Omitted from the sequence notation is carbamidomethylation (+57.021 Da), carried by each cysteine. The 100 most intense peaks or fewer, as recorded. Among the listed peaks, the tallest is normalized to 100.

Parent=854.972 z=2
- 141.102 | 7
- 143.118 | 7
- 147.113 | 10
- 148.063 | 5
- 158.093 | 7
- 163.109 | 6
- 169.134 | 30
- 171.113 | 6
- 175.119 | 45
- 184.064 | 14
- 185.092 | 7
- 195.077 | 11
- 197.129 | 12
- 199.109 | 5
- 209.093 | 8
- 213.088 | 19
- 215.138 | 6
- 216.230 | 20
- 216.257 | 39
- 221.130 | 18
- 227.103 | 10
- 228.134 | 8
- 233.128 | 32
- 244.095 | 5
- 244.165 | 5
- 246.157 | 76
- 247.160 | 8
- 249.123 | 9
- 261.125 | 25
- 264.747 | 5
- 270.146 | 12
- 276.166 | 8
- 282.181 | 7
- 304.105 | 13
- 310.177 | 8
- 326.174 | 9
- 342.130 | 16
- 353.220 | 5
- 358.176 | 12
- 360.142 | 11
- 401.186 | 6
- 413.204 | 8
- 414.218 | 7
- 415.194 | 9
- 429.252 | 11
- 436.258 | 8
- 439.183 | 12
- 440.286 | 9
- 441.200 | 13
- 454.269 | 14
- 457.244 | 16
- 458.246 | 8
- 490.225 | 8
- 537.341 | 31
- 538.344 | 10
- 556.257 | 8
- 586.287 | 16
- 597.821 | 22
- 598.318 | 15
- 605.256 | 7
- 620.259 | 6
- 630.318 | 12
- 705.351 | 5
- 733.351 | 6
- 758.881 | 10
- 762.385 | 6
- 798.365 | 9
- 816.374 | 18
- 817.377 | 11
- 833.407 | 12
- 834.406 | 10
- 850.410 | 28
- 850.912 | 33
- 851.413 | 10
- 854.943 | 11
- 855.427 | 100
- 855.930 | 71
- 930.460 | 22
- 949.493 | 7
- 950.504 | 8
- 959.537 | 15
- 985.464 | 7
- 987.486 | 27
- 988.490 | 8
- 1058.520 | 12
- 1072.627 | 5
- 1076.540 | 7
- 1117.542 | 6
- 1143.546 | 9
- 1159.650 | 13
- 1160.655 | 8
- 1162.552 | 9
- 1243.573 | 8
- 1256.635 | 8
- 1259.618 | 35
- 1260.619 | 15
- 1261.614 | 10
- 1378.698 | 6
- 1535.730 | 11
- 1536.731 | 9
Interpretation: TFTSLSLYMKPPPVK [fairly high]
Mods: none
Formula: C81H129N17O21S
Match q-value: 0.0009
Protein match: Laminin subunit alpha-4 (LAMA4, A0A3Q1N9E9)
Location: 857-871
Neutral mass: 1707.929 Da
Residues whose order the peaks leave open: T1-F2, T3-L5, Y8-K10, P12-V14
Ion assignments: 147.113: y1, 221.130: a2, 249.123: b2, 440.286: y4, 537.341: y5, 538.344: y5 isotope, 959.537: y8, 1072.627: y9, 1159.650: y10, 1160.655: y10 isotope

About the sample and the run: Sample organism: Bos taurus. Sample details: material: anterior pituitary; time: 21 weeks of age. Digestion enzyme: trypsin. Setup: Q Exactive HF, HCD.